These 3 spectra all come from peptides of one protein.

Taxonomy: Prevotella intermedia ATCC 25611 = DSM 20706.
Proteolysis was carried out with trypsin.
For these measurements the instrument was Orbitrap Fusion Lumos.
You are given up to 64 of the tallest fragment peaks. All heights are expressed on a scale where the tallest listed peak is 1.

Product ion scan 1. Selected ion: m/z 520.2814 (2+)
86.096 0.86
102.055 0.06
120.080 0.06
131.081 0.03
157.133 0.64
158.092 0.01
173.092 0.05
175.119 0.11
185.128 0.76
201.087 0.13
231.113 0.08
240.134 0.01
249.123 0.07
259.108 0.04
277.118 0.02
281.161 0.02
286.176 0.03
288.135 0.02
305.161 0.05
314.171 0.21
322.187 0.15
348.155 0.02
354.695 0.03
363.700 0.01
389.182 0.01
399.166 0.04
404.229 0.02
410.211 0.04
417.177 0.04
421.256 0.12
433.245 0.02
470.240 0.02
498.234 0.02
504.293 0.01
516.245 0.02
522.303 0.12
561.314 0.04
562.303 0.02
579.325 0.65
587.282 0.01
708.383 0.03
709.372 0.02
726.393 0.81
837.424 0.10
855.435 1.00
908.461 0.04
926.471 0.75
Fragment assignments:
- y1, 175.119
- y2, 322.187
- y3, 421.256
- y4, 522.303
- y5, 579.325
- y6, 726.393
- y6^2+, 363.700
- y7, 855.435
- y8, 926.471
- b2, 185.128
- b3, 314.171
- y1-NH3, 158.092
- y2-NH3, 305.161
- y3-NH3, 404.229
- y4-H2O, 504.293
- y5-H2O, 561.314
- y5-NH3, 562.303
- y5-H2O^2+, 281.161
- y6-H2O, 708.383
- y6-NH3, 709.372
- y6-H2O^2+, 354.695
- y7-H2O, 837.424
- y8-H2O, 908.461
- a2, 157.133
- a3, 286.176
- AE-CO internal, 173.092
- AE internal, 201.087
- EF-CO internal, 249.123
- EF-H2O internal, 259.108
- EF internal, 277.118
- AEF internal, 348.155
- imm L/I, 86.096
- imm E, 102.055
- imm F, 120.080
Best match: IAEFGTVFR
Match probability: 0.99

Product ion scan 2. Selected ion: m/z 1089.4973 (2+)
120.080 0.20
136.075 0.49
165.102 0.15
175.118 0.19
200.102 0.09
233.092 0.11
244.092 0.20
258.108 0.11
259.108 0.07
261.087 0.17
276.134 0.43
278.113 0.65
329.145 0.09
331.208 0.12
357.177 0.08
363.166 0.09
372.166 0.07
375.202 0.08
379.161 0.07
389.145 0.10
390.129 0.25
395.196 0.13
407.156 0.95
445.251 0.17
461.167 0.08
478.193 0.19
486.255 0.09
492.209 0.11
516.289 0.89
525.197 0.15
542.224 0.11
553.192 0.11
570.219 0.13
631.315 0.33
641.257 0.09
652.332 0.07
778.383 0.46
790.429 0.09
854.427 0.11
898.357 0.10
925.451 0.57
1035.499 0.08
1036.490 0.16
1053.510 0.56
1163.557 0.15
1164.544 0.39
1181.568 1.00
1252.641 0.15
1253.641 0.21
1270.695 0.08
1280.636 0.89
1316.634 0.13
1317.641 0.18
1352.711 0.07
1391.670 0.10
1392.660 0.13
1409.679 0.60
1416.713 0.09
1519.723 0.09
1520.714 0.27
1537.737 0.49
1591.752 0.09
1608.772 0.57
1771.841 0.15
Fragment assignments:
- y1, 175.118
- y3, 331.208
- y4, 445.251
- y5, 516.289
- y6, 631.315
- y7, 778.383
- y8, 925.451
- y9, 1053.510
- y10, 1181.568
- y11, 1280.636
- y12, 1409.679
- y13, 1537.737
- y14, 1608.772
- y15, 1771.841
- b2, 278.113
- b3, 407.156
- b4, 570.219
- b5, 641.257
- b7, 898.357
- y9-H2O, 1035.499
- y9-NH3, 1036.490
- y10-H2O, 1163.557
- y10-NH3, 1164.544
- y12-H2O, 1391.670
- y12-NH3, 1392.660
- y13-H2O, 1519.723
- y13-NH3, 1520.714
- y14-NH3, 1591.752
- b2-NH3, 261.087
- b3-H2O, 389.145
- b3-NH3, 390.129
- b4-NH3, 553.192
- a3, 379.161
- a4, 542.224
- AQ internal, 200.102
- NE internal, 244.092
- QE internal, 258.108
- QF internal, 276.134
- AQE internal, 329.145
- QEV internal, 357.177
- YAQ internal, 363.166
- NEYA internal, 478.193
- EYAQ internal, 492.209
- imm F, 120.080
- imm Y, 136.075
Best match: YNEYAQEVQQFFDANGVR
Match probability: 0.99

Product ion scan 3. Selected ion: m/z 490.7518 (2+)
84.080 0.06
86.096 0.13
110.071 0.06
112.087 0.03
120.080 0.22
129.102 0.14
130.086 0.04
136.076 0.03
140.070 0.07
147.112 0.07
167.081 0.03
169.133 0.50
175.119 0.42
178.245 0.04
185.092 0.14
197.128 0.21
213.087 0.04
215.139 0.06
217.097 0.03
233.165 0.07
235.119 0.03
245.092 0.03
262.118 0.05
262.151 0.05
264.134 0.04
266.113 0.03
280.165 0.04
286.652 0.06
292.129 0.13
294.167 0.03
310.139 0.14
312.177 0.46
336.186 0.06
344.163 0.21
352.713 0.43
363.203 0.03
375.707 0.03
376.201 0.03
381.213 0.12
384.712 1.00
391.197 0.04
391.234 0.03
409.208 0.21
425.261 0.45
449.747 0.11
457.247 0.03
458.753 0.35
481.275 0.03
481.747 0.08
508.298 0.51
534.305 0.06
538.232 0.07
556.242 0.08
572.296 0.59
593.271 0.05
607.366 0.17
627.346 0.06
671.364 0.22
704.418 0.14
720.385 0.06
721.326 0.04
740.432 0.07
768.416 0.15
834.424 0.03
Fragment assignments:
- y1, 175.119
- y2, 312.177
- y3, 425.261
- y4, 572.296
- y4^2+, 286.652
- y5, 671.364
- y5^2+, 336.186
- y6, 768.416
- y6^2+, 384.712
- b2, 213.087
- b3, 310.139
- b4, 409.208
- b5, 556.242
- y2-H2O, 294.167
- y4-CH4SO, 508.298
- y5-CH4SO, 607.366
- y6-CH4SO, 704.418
- y6-CH4SO^2+, 352.713
- y6-NH3^2+, 376.201
- b3-H2O, 292.129
- b4-H2O, 391.197
- b5-H2O, 538.232
- a2, 185.092
- a4, 381.213
- precursor-CH4SO^2+, 458.753
- precursor-H2O^2+, 481.747
- PV-CO internal, 169.133
- PV internal, 197.128
- PVM(ox) internal, 344.163
- PVM(ox)I internal, 457.247
- imm L/I, 86.096
- imm H, 110.071
- imm R-NH3, 112.087
Best match: (pyro)-QTPVM(ox)IHR
Match probability: 0.99

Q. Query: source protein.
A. Threonine--tRNA ligase (thrS, A0A0S3UHV0).

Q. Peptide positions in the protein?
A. IAEFGTVFR (360-368), QTPVMIHR (514-521), YNEYAQEVQQFFDANGVR (560-577).

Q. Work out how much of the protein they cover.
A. Out of 649 residues, 35; that is 5%.